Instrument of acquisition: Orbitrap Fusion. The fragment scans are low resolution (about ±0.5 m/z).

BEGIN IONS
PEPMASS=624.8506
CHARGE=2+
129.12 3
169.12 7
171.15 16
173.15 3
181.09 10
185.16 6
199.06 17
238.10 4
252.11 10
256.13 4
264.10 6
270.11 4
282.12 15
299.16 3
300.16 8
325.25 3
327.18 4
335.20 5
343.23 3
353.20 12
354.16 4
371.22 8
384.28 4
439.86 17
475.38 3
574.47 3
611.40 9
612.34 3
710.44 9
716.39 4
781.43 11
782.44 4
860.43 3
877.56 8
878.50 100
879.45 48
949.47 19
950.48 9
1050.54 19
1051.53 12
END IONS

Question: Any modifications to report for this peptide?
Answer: Yes, modified as follows: a heavy SILAC label on R13.

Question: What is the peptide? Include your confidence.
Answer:
#1 TPTAPAVNLAGAR[Label:13C(6)15N(4)] | 0.99

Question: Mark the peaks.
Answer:
878.50 → y9+
879.45 → y9+ iso1
949.47 → y10+
1050.54 → y11+
199.06 → b2+
439.86 → y9++
171.15 → a2+
282.12 → b3-H2O+
353.20 → b4-H2O+
1051.53 → y11+ iso1
781.43 → y8+
181.09 → b2-H2O+
611.40 → y6+
950.48 → y10+ iso1
710.44 → y7+
300.16 → b3+
371.22 → b4+
185.16 → y1+
384.28 → y4+
238.10 → y2-H2O+
256.13 → y2+
782.44 → y8+ iso1
574.47 → y12++
475.38 → y10++
860.43 → y9-H2O+
343.23 → a4+
612.34 → y6+ iso1